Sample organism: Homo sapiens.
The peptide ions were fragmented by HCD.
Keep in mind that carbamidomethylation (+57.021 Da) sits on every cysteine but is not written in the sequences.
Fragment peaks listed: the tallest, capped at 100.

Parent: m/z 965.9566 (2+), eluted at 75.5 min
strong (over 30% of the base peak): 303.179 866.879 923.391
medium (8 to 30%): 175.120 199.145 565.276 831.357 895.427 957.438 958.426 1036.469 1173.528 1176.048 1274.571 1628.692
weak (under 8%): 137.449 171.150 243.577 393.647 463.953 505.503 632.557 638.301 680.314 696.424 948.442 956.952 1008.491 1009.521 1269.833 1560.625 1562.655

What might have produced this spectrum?
#1 VVATNGDTHLGGEDFDQR | 0.99

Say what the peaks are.
303.179 is y2; 923.391 is y8; 866.879 is y16^2; 957.438 is parent-NH3^2; 1036.469 is y9; 1274.571 is y11; 199.145 is b2; 565.276 is y4; 1628.692 is b16; 1173.528 is y10; 831.357 is y15^2; 895.427 is b9; 175.120 is y1; 1008.491 is b10; 171.150 is a2; 956.952 is parent-H2O^2

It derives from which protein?
Endoplasmic reticulum chaperone BiP (HSPA5, P11021), residues 244 to 261.